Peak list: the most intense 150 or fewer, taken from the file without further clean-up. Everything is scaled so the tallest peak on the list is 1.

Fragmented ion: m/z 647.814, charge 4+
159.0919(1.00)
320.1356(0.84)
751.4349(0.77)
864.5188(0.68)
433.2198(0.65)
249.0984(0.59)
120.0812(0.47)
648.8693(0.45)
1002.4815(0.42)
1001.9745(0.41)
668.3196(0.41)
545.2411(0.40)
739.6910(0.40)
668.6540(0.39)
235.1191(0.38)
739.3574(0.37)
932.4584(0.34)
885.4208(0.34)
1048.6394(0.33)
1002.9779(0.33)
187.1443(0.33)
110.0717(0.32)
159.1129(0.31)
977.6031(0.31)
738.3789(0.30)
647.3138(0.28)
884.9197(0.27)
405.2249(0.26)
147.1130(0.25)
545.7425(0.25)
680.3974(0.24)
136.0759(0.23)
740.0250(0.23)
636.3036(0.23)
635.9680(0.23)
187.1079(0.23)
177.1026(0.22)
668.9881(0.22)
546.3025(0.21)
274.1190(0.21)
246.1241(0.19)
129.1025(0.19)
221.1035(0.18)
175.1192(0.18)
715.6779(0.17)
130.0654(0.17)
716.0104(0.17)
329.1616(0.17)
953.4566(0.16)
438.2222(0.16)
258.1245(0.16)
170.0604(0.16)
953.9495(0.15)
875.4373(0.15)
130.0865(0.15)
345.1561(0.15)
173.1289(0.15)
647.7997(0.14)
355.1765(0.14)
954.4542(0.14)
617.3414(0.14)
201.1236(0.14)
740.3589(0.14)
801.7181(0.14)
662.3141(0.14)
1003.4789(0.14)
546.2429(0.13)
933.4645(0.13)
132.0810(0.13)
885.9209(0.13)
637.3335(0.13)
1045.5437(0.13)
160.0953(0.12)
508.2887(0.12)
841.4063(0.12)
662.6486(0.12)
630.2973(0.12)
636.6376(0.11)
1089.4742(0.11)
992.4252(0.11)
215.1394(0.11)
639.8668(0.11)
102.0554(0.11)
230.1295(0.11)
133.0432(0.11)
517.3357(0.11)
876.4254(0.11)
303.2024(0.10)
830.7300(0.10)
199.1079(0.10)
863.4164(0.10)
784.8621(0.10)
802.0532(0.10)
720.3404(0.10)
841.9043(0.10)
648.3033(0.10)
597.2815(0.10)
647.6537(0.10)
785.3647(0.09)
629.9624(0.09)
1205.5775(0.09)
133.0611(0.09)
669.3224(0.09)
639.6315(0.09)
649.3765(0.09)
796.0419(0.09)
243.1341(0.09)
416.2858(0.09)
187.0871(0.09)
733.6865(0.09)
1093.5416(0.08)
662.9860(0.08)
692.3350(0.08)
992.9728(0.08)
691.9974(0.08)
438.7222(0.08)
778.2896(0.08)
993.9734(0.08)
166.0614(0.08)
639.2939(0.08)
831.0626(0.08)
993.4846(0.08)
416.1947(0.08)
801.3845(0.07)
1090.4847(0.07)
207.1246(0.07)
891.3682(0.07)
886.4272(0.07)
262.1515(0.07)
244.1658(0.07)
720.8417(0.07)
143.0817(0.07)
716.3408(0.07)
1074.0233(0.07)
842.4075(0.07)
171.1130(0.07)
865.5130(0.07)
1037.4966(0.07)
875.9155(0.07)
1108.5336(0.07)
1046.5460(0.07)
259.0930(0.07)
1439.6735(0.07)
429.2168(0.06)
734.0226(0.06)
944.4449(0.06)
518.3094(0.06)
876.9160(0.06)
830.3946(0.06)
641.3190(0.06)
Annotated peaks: 175.12 y1 | 262.15 y2 | 508.29 y4 | 637.33 y5 | 738.38 y6 | 875.44 y7 | 438.22 y7 2+ | 932.46 y8 | 1045.54 y9 | 1205.58 y10 | 1439.67 y12 | 720.34 y12 2+ | 784.86 y13 2+ | 841.41 y14 2+ | 884.92 y15 2+ | 953.46 y16 2+ | 635.97 y16 3+ | 1001.97 y17 2+ | 668.32 y17 3+ | 1037.50 y18 2+ | 692.00 y18 3+ | 715.68 y19 3+ | 1108.53 y20 2+ | 739.36 y20 3+ | 801.38 y21 3+ | 830.39 y22 3+ | 187.11 b2 | 429.22 y7-H2O 2+ | 875.92 y15-H2O 2+ | 944.44 y16-H2O 2+ | 992.97 y17-H2O 2+ | 355.18 b3-H2O | 159.11 a2 | 863.42 precursor 3+ | 329.16 int(WAA) | 345.16 int(SWA) | 416.19 int(SWAA) | 102.06 Imm-E | 110.07 Imm-H | 120.08 Imm-F | 133.04 Imm-C(cam) | 159.09 Imm-W | 160.10 Imm-W isotope | 438.72 y7 2+ isotope | 636.30 y16 3+ isotope | 636.64 y16 3+ 2nd isotope | 668.65 y17 3+ isotope | 668.99 y17 3+ 2nd isotope | 669.32 y17 3+ 3rd isotope | 692.34 y18 3+ isotope | 716.01 y19 3+ isotope | 716.34 y19 3+ 2nd isotope | 720.84 y12 2+ isotope | 739.69 y20 3+ isotope | 740.03 y20 3+ 2nd isotope | 740.36 y20 3+ 3rd isotope | 785.36 y13 2+ isotope | 801.72 y21 3+ isotope | 802.05 y21 3+ 2nd isotope | 830.73 y22 3+ isotope | 831.06 y22 3+ 2nd isotope | 841.90 y14 2+ isotope | 842.41 y14 2+ 2nd isotope | 885.42 y15 2+ isotope | 885.92 y15 2+ 2nd isotope | 886.43 y15 2+ 3rd isotope | 933.46 y8 isotope | 1002.48 y17 2+ isotope | 1002.98 y17 2+ 2nd isotope | 1003.48 y17 2+ 3rd isotope | 1046.55 y9 isotope
Rank 1: VSWAAAPHSIESFC[+57.0215]LGHTEFVSR (very strong, 99%)
Theoretical neutral mass: 2587.2278 Da | Organism: Homo sapiens | Neutral mass: 2587.227 Da

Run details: This sample is of Homo sapiens origin. Recorded for this sample: material: bladder tissue; method: LC-MS/MS, Q Exactive HF. The protease here was trypsin. Precursors were fragmented using HCD.